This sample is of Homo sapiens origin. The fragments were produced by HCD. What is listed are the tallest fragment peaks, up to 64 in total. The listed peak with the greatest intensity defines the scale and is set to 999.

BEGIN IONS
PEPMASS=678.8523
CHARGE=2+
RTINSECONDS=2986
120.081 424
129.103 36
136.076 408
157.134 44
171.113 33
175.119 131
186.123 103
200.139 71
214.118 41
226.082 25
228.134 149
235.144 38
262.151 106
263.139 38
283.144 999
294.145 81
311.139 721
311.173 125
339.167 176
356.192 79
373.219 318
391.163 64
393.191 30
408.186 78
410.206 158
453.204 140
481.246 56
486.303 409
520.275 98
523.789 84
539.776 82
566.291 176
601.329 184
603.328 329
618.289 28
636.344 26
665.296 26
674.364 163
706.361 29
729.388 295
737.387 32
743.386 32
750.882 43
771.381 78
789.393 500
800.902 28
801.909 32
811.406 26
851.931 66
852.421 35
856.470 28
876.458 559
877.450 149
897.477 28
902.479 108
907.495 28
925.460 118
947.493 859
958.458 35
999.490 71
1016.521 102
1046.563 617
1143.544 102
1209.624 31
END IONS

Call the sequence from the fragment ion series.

For precursor m/z 678.8523 and charge 2+: neutral mass 1355.690 Da.

Beginning at water plus a proton (19.018), read the y ions from the C-terminus:
y1 175.119: +156.101 = R
y3 373.219: +198.100 = perhaps P + T (order unknown)
y4 486.303: +113.084 = L/I
y5 601.329: +115.026 = D
y6 729.388: +128.059 = Q
y7 876.458: +147.070 = F
y8 947.493: +71.035 = A
y9 1046.563: +99.070 = V
y10 1209.624: +163.061 = Y
Final y -> MH+: 147.07 = F

Here is the b series, read from the N-terminus and starting from a proton (1.007):
b2 311.139: +310.132 = perhaps F + Y (order unknown)
b3 410.206: +99.067 = V
b4 481.246: +71.040 = A

Combined: FYVAFQDL<198.100>R. These steps give only the mass of each gap. Read L as L or I.

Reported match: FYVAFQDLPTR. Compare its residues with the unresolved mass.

PT accounts for the 198.100 gap (calc. 198.100).
Peptide mass: 1355.687 Da (calculated).

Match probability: 99%
Explained peaks: 175.119 -> y1 +R, 373.219 -> y3 +PT, 486.303 -> y4 +L, 601.329 -> y5 +D, 729.388 -> y6 +Q, 876.458 -> y7 +F, 947.493 -> y8 +A, 1046.563 -> y9 +V, 523.789 -> y9^2+, 1209.624 -> y10 +Y, 311.139 -> b2 +FY, 410.206 -> b3 +V, 481.246 -> b4 +A, 356.192 -> y3-NH3, 283.144 -> a2, 171.113 -> int. VA, 235.144 -> int. YV-CO, 263.139 -> int. YV, 391.163 -> int. FQD, 120.081 -> Imm-F, 136.076 -> Imm-Y